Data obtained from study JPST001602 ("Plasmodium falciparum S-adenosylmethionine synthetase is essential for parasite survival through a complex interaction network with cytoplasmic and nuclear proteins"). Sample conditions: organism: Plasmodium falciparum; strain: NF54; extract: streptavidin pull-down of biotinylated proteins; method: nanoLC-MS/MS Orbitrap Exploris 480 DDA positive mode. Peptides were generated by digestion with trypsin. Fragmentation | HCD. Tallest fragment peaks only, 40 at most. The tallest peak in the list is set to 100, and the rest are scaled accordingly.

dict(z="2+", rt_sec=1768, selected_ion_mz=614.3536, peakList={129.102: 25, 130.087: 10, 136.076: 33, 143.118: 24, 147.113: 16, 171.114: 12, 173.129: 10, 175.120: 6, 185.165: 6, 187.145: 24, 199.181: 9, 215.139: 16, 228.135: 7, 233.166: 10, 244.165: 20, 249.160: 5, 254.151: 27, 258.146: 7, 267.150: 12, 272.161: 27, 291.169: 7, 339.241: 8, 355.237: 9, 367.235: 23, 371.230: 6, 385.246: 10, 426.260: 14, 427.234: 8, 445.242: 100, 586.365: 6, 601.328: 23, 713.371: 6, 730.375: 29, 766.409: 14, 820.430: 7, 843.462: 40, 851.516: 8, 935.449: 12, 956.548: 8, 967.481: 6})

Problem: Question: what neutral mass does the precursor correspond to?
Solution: The m/z less the proton mass (1.00728), all multiplied by 2, is 1226.693 Da.

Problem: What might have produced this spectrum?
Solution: GITIIEGVPGSGK
Confidence: firm, 99%

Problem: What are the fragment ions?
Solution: {"445.242": "y5+", "843.462": "y9+", "730.375": "y8+", "272.161": "b3+", "254.151": "b3-H2O+", "129.102": "y1-H2O+", "143.118": "a2+", "187.145": "int. IT-CO", "367.235": "b4-H2O+", "601.328": "y7+", "244.165": "a3+", "147.113": "y1+", "215.139": "int. IT", "171.114": "b2+", "130.087": "y1-NH3+", "385.246": "b4+", "427.234": "y5-H2O+", "956.548": "y10+", "291.169": "y3+"}

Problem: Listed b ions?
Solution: b2, b3 and b4.